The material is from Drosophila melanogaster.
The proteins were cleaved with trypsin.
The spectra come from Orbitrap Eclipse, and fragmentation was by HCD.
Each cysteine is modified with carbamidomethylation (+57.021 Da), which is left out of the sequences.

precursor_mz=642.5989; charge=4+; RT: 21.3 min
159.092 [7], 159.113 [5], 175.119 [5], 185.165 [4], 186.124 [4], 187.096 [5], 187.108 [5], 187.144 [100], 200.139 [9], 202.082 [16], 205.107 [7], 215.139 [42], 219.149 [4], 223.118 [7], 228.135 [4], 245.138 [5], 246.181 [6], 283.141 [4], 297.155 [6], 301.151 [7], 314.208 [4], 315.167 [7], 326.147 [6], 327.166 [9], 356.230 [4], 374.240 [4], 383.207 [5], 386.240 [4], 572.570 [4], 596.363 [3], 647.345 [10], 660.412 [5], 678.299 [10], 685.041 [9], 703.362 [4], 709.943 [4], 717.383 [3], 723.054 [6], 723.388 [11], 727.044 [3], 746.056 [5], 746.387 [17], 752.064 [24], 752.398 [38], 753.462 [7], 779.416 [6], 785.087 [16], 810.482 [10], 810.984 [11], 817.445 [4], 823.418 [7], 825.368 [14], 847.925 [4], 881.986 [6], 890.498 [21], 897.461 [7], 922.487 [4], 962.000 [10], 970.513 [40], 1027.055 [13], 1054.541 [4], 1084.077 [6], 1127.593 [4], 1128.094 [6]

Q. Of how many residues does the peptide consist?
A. Its length is 22 residues.

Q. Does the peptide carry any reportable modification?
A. No, none.

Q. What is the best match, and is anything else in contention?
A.
- TLVSNLCCNSVKVRVYTAKQVK (0.99)

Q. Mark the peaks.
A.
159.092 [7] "n/a", 159.113 [5] "internal VS-CO", 175.119 [5] "n/a", 185.165 [4] "n/a", 186.124 [4] "n/a", 187.096 [5] "n/a", 187.108 [5] "internal VS", 187.144 [100] "a2", 200.139 [9] "internal AK", 202.082 [16] "internal SN", 205.107 [7] "n/a", 215.139 [42] "b2", 219.149 [4] "n/a", 223.118 [7] "n/a", 228.135 [4] "internal NL", 245.138 [5] "n/a", 246.181 [6] "y2", 283.141 [4] "internal VSN-H2O", 297.155 [6] "internal SNL-H2O", 301.151 [7] "internal VSN", 314.208 [4] "b3", 315.167 [7] "internal SNL", 326.147 [6] "n/a", 327.166 [9] "n/a", 356.230 [4] "y3-H2O", 374.240 [4] "y3", 383.207 [5] "n/a", 386.240 [4] "n/a", 572.570 [4] "n/a", 596.363 [3] "y10++", 647.345 [10] "y16+++", 660.412 [5] "y11++", 678.299 [10] "n/a", 685.041 [9] "y17+++", 703.362 [4] "n/a", 709.943 [4] "y12++", 717.383 [3] "n/a", 723.054 [6] "y18+++", 723.388 [11] "y18+++ isotope", 727.044 [3] "n/a", 746.056 [5] "n/a", 746.387 [17] "n/a", 752.064 [24] "y19+++", 752.398 [38] "y19+++ isotope", 753.462 [7] "y13++", 779.416 [6] "n/a", 785.087 [16] "y20+++", 810.482 [10] "y14++", 810.984 [11] "y14++ isotope", 817.445 [4] "n/a", 823.418 [7] "n/a", 825.368 [14] "n/a", 847.925 [4] "n/a", 881.986 [6] "y15-NH3++", 890.498 [21] "y15++", 897.461 [7] "n/a", 922.487 [4] "n/a", 962.000 [10] "y16-NH3++", 970.513 [40] "y16++", 1027.055 [13] "y17++", 1054.541 [4] "n/a", 1084.077 [6] "y18++", 1127.593 [4] "y19++", 1128.094 [6] "y19++ isotope"

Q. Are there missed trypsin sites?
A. Cleavage did not occur after K12, R14 and K19; the total is 3.

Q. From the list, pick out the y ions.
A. y2, y3, y10, y11, y12, y13, y14, y15, y16, y17, y18, y19 and y20.

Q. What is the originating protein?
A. Lethal (3) 80Fj, isoform A (l(3)80Fj, Q7PLL6), residues 560 to 581.

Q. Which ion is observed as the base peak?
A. The signal at m/z 187.144 corresponds to a2, namely the first 2 residues (TL), charge 1+, minus CO.